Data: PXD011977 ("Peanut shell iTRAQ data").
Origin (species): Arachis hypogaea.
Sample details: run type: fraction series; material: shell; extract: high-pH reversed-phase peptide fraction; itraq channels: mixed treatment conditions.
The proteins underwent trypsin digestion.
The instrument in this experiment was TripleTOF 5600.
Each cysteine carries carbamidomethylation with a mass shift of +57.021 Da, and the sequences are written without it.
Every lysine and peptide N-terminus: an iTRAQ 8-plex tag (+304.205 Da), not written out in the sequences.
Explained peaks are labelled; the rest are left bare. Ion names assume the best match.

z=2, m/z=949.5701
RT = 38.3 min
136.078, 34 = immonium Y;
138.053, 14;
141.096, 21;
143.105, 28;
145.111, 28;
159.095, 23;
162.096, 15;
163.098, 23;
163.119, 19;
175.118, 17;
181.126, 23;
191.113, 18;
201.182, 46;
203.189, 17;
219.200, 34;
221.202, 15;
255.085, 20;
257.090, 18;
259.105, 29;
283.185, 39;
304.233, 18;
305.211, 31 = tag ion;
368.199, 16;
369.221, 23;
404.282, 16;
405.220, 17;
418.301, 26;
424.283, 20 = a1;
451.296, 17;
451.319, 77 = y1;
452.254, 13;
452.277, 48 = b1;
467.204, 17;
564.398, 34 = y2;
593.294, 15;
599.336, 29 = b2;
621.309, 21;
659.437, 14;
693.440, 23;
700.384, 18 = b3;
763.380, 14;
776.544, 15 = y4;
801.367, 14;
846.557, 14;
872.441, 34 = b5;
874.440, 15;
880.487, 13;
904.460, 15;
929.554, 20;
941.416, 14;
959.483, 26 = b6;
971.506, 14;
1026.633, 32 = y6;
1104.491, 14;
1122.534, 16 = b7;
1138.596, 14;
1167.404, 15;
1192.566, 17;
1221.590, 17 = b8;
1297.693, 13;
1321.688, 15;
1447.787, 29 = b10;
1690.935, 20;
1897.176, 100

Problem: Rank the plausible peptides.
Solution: FFTGDSYVILK
Probability: 99%
Could also be: -

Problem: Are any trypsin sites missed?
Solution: No site was missed.

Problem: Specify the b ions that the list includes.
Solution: b1, b2, b3, b5, b6, b7, b8 and b10.

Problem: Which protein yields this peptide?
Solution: HP domain-containing protein (Ahy_A04g020442, A0A445DHP5), residues 41 to 51.